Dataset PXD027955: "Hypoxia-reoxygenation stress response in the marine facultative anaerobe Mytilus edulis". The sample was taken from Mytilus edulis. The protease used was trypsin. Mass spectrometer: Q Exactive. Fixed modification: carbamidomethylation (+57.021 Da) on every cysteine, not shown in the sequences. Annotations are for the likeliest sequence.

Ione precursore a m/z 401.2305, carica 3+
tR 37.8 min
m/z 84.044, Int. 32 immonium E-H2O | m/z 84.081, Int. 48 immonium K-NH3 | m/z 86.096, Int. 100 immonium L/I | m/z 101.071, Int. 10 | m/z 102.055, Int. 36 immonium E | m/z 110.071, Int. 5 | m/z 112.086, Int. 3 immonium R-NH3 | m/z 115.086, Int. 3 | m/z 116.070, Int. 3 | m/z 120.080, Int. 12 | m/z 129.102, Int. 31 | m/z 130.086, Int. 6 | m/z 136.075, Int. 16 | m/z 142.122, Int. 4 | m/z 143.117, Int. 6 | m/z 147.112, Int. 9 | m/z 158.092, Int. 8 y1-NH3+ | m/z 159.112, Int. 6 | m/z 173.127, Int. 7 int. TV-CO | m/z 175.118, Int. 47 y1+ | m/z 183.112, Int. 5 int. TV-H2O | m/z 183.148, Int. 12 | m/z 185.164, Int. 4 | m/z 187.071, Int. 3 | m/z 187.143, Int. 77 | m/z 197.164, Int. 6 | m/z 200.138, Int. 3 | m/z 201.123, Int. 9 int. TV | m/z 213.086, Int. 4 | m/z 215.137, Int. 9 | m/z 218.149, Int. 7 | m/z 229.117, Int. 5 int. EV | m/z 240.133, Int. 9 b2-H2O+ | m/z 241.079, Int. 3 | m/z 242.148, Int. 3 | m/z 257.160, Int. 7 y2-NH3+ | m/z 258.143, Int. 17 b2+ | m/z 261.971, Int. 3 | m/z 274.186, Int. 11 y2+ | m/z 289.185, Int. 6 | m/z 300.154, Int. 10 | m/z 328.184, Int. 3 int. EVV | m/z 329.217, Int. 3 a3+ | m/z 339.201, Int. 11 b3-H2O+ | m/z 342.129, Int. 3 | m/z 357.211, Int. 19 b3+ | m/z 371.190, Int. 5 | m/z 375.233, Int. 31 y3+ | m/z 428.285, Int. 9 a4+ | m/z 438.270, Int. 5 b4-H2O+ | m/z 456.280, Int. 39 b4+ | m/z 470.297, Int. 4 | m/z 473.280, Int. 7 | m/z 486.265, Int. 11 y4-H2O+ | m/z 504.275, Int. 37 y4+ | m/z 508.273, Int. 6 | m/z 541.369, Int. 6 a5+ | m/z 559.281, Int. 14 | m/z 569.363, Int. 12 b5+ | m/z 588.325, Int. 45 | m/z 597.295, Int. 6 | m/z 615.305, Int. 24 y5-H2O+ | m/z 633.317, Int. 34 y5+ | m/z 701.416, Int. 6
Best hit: KEVVIEETVR [firm]
Modifications: none
Elemental formula: C52H92N14O18
Calculated monoisotopic mass: 1200.6714 Da
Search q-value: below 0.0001